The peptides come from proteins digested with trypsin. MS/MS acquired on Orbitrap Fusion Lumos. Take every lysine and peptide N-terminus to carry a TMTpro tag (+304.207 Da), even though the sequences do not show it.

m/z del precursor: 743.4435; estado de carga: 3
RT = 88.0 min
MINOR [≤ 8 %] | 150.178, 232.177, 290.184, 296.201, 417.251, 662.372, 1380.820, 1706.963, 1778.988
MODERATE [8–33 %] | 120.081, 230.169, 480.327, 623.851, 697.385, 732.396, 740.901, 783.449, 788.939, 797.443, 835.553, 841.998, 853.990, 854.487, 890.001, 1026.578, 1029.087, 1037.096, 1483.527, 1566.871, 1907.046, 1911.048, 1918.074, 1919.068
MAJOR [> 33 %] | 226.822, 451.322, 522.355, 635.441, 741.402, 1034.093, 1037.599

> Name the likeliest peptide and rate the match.
LEDREVSLFSILAK
Confidence: 0.99

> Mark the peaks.
451.322 y1
522.355 y2
635.441 y3
835.553 y5
662.372 b3
623.851 b8^2
697.385 b9^2
740.901 b10^2
797.443 b11^2
1706.963 b12
853.990 b12^2
732.396 b10-17^2
120.081 imm F
741.402 b10^2+i
854.487 b12^2+i

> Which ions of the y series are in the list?
y1, y2, y3 and y5.

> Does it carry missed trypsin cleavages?
The number of missed sites is 1: after R4.